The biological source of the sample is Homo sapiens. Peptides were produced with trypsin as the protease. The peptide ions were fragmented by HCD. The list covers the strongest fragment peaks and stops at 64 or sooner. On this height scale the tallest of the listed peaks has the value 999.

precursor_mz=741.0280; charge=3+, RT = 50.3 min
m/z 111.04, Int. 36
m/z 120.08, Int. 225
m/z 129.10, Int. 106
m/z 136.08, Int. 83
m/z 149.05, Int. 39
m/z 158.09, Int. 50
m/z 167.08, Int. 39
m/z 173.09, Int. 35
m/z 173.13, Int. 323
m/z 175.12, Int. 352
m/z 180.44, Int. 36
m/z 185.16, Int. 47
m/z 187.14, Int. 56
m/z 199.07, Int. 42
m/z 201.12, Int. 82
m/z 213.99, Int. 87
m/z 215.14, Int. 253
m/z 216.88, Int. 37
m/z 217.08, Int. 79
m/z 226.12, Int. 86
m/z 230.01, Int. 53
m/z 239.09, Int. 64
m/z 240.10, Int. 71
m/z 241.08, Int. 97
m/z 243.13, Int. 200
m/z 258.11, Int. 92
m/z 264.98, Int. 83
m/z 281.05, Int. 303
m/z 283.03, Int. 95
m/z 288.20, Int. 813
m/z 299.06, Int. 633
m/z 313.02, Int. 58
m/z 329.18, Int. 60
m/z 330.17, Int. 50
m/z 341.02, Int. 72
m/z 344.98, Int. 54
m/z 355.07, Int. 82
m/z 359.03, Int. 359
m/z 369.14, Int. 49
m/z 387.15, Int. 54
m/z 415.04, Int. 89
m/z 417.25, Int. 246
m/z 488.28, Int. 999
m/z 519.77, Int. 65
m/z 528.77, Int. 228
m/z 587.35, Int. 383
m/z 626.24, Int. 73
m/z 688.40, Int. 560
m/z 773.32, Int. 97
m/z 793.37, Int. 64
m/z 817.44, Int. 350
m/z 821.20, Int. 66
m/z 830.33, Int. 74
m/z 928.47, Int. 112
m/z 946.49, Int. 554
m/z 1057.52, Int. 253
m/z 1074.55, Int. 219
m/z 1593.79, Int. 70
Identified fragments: y4 (488.28) | y2 (288.20) | y6 (688.40) | y8 (946.49) | y5 (587.35) | y1 (175.12) | y7 (817.44) | int(SI-CO) (173.13) | a2 (215.14) | y9-NH3 (1057.52) | y3 (417.25) | y9-H2O++ (528.77) | immonium F (120.08) | y9 (1074.55) | b2 (243.13) | y8-H2O (928.47) | b7-NH3 (773.32) | int(QE) (258.11) | int(SI) (201.12) | b8-NH3 (830.33) | b6-NH3 (626.24) | int(QE-H2O) (240.10) | int(SIQ) (329.18) | int(QEE) (387.15) | a3 (330.17) | y1-NH3 (158.09) | int(QEE-H2O) (369.14)
Call: IEDGNNFGVSIQEETVAELR with an M+1 precursor, 50% / IEDGNN(deam)FGVSIQEETVAELR, 20% / IEDGN(deam)NFGVSIQEETVAELR, 20%
Protein's organism: Homo sapiens
Observed mass: 2220.062 Da (M+1 peak)